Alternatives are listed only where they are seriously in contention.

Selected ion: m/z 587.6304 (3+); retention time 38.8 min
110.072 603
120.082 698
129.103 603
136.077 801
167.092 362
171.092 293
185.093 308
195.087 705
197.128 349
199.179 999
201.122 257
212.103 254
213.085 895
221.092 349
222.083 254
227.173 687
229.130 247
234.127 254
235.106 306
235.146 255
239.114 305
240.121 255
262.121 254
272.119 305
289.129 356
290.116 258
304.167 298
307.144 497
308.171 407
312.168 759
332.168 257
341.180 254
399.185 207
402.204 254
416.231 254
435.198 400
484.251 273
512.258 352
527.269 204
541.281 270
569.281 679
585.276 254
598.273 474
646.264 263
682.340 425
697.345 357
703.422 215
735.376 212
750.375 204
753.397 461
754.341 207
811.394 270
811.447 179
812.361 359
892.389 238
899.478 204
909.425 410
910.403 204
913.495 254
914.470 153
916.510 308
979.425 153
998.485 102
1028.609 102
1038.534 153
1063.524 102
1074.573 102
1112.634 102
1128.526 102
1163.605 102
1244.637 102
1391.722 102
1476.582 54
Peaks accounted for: {"307.144": "y2", "435.198": "y4", "598.273": "y5", "697.345": "y6", "812.361": "y7", "909.425": "y8", "750.375": "y14 2+", "262.121": "b3", "399.185": "b4", "512.258": "b5", "569.281": "b6", "753.397": "b8", "1163.605": "b12", "129.103": "y1-H2O", "290.116": "y2-NH3", "892.389": "y8-NH3", "234.127": "a3", "308.171": "internal-GHI", "110.072": "H immonium", "120.082": "F immonium", "136.077": "Y immonium"}
Candidate sequences:
#1 GFGHIGIAVPDVYGAC(+57.02)K | near certain, 99%
Formula: C80H121N21O22S | Monoisotopic mass: 1759.8716 Da | Error: -1.3 ppm | Observed mass: 1759.869 Da | Order not fixed by the main ion series: G1-G3, I7-A8, G14-A15, C16-K17

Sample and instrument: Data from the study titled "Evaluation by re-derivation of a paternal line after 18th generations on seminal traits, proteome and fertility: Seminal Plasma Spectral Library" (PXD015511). Sample species: Oryctolagus cuniculus. The study asks whether 18 generations of selection for daily weight gain in a paternal rabbit line changed semen traits, the seminal plasma and sperm proteome, and fertility, by comparing two groups re-derived from vitrified embryos. These runs form a spectral library: a pool of seminal plasma from both groups, split into gel slices and run in data-dependent mode to support later SWATH quantification. Experimental condition: strain: paternal line R; material: seminal plasma; extract: 1D SDS-PAGE gel slices, in-gel trypsin digest. The peptides come from proteins digested with trypsin. Spectra were acquired on TripleTOF 5600.